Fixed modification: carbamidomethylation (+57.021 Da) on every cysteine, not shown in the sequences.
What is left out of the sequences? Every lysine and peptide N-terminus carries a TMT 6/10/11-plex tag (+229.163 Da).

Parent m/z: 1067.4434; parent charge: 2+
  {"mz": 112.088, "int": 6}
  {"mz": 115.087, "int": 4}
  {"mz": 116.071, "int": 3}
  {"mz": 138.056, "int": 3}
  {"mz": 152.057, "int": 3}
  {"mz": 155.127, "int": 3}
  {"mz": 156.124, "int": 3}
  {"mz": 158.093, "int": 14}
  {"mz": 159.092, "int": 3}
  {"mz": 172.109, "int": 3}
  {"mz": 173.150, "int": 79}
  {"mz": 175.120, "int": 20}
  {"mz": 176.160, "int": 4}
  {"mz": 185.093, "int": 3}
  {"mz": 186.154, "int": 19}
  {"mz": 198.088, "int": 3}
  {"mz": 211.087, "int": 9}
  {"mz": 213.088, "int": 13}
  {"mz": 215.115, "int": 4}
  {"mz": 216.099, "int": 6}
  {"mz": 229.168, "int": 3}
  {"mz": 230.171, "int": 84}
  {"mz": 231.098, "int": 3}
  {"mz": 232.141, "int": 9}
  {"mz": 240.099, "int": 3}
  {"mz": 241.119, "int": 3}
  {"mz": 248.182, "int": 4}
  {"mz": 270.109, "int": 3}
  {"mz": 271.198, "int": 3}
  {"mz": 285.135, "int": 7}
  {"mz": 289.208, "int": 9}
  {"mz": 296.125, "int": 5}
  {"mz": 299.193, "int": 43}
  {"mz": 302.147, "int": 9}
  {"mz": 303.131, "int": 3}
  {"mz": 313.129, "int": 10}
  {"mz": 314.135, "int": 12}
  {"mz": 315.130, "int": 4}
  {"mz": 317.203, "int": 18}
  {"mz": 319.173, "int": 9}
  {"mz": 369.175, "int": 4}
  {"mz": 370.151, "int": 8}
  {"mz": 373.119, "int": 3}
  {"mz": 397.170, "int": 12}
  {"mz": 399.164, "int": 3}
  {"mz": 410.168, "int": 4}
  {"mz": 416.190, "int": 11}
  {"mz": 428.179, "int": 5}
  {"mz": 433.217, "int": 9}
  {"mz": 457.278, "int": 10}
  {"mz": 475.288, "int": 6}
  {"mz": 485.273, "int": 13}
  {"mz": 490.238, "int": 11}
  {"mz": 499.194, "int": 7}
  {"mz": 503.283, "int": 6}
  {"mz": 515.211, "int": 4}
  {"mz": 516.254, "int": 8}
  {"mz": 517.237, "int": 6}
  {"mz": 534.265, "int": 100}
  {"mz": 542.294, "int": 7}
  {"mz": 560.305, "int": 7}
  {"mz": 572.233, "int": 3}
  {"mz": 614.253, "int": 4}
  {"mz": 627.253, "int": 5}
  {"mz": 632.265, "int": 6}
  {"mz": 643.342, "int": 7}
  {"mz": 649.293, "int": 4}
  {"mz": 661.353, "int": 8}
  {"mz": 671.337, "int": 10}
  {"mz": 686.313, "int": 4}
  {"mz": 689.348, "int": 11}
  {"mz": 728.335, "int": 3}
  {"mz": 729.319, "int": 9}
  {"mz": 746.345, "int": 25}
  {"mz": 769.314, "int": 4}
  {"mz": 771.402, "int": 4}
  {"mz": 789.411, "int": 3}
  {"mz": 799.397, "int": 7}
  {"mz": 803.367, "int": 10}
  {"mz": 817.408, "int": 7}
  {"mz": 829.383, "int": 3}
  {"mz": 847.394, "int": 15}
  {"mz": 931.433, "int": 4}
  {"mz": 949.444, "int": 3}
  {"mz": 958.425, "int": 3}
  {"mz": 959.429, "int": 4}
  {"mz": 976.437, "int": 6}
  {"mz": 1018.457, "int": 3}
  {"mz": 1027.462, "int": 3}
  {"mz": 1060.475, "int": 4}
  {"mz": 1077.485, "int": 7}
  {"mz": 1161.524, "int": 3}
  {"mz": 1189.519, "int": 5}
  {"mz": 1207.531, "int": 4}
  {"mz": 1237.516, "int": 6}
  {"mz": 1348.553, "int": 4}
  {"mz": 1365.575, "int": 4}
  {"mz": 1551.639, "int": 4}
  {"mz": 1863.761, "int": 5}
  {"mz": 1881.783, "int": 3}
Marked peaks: 175.120 [y(1)]; 232.141 [y(2)]; 319.173 [y(3)]; 433.217 [y(4)]; 534.265 [y(5)]; 649.293 [y(6)]; 746.345 [y(7)]; 847.394 [y(8)]; 976.437 [y(9)]; 1077.485 [y(10)]; 1237.516 [y(11)]; 1365.575 [y(12)]; 1551.639 [y(14)]; 397.170 [b(1)]; 769.314 [b(4)]; 158.093 [y(1)-NH3]; 215.115 [y(2)-NH3]; 302.147 [y(3)-NH3]; 416.190 [y(4)-NH3]; 516.254 [y(5)-H2O]; 517.237 [y(5)-NH3]; 632.265 [y(6)-NH3]; 728.335 [y(7)-H2O]; 729.319 [y(7)-NH3]; 829.383 [y(8)-H2O]; 958.425 [y(9)-H2O]; 1348.553 [y(12)-NH3]; 485.273 [b(2)-H3PO4]; 542.294 [b(3)-H3PO4]; 671.337 [b(4)-H3PO4]; 799.397 [b(5)-H3PO4]; 959.429 [b(6)-H3PO4]; 1060.475 [b(7)-H3PO4]; 1189.519 [b(8)-H3PO4]; 369.175 [a(1)]; 1018.457 [prec-H3PO4²⁺]; 185.093 [int PD-CO]; 198.088 [int TN-H2O]; 213.088 [int PD]; 216.099 [int TN]; 231.098 [int TE]; 296.125 [int TPD-H2O]; 303.131 [int TNS]; 314.135 [int TPD]; 315.130 [int GEQ]; 428.179 [int PDTN]; 515.211 [int PDTNS]; 572.233 [int PDTNSG]; 112.088 [Imm-R-NH3]; 159.092 [Imm-W]; 230.171 [tag ion]
Likeliest peptide: S[Phospho]WGEQCTETPDTNSGR
Chance of being right: 0.99
Modified residues: phosphorylation on S1
Molecular formula: C80[13C]4H130N24[15N]O36PS
Calculated monoisotopic mass: 2132.8673 Da
Bond coverage: 14 of 15
Measured neutral mass: 2132.872 Da
Residues whose order the peaks leave open: G3-E4

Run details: The sample under study is from Mus musculus. Sample conditions: strain: C57BL/6J; material: pancreatic islets.